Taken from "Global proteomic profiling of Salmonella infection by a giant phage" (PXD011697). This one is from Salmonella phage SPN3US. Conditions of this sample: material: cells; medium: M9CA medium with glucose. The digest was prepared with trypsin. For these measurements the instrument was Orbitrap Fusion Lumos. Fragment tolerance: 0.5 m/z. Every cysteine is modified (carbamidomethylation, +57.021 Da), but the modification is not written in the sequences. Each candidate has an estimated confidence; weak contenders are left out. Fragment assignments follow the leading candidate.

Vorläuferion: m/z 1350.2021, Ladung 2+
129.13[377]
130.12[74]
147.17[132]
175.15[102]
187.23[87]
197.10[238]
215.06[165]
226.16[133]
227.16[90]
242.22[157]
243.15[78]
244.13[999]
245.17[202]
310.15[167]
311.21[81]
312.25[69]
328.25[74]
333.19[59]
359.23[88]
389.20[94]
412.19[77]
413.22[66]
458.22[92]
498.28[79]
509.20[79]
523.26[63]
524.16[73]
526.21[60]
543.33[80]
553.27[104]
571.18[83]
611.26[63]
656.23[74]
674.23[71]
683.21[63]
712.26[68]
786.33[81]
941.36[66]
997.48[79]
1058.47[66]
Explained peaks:
129.13: y1-H2O
147.17: y1
187.23: a2
197.10: b2-H2O
215.06: b2
226.16: y2-H2O
244.13: y2
310.15: b3-H2O
328.25: b3
359.23: y3
553.27: b5
656.23: y6-NH3
786.33: y7
Top hit: (+26.02)-STLKPEGQQALDQLYSQLSNLDPK
Probability: 0.40
Other candidates: something else 0.60
Observed mass: 2698.390 Da